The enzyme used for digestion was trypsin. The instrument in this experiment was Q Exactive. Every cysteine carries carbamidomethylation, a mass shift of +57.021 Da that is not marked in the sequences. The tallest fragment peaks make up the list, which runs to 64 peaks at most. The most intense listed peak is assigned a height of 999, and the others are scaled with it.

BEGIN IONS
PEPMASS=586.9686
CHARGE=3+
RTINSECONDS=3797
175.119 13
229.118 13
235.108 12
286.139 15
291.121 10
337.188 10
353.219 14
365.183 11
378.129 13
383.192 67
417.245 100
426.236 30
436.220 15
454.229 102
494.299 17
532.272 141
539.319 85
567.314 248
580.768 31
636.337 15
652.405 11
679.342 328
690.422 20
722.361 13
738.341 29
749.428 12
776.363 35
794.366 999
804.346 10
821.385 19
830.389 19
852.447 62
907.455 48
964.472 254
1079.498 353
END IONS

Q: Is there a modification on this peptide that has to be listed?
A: No, none to report.

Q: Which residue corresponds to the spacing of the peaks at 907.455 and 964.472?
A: The separation is 57.017, consistent with glycine (G) at residue mass 57.021.

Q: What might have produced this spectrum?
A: PLGDAILDGIDFDIER
Match confidence: 0.99

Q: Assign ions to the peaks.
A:
y6	794.37
y9	1079.50
y5	679.34
y8	964.47
b6	567.31
y4	532.27
b5	454.23
y3	417.25
a6	539.32
b4	383.19
b9	852.45
y7	907.46
y6-H2O	776.36
a5	426.24
b5-H2O	436.22
internal-LGD	286.14
internal-DFD	378.13
internal-LD	229.12
y1	175.12
b4-H2O	365.18

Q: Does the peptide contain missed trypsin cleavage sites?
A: Zero missed sites.

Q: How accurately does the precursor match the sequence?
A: The calculated value is m/z 586.9685, and the resulting error is +0.2 ppm.

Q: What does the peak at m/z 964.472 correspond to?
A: That's y8 at m/z 964.472, in other words the last 8 residues (GIDFDIER), charge 1+.